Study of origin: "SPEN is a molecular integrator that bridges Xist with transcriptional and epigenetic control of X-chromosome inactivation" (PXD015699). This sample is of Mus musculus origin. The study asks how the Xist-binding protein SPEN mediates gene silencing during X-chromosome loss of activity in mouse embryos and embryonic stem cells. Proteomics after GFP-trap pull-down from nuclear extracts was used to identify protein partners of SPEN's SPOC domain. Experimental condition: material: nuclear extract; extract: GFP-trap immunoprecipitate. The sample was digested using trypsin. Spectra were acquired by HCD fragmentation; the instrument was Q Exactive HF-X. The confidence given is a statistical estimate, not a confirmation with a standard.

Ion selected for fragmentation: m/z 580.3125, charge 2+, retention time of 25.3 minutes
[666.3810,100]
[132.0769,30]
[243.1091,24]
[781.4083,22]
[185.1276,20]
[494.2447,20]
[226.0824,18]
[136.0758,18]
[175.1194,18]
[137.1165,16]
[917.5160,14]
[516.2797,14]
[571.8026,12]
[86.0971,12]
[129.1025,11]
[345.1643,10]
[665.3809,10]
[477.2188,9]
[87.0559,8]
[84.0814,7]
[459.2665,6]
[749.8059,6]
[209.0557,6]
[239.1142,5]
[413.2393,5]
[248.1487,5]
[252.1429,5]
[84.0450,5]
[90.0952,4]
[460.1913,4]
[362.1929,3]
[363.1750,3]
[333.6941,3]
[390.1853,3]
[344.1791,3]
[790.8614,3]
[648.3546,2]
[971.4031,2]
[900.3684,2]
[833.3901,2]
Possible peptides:
1) NQK(+8)DPGVLDR(+10) | 0.99
Modifications: a heavy SILAC label on K3 and a heavy SILAC label on R10
Molecular formula: C35[13C]12H80N10[15N]6O17
Intensity explained: 61%
Bonds covered: 5 of 9
Taxon: Mus musculus
Measured neutral mass: 1158.610 Da
Annotated peaks: 185.13 y1; 413.24 y3; 666.38 y6; 333.69 y6 2+; 781.41 y7; 917.52 y8; 459.27 y8 2+; 243.11 b2; 494.24 b4; 226.08 b2-NH3; 362.19 b3-NH3; 477.22 b4-NH3; 87.06 a1; 571.80 precursor-NH3 2+; 252.14 internal K(+8)D; 84.05 imm(Q-NH3); 86.10 imm(L/I)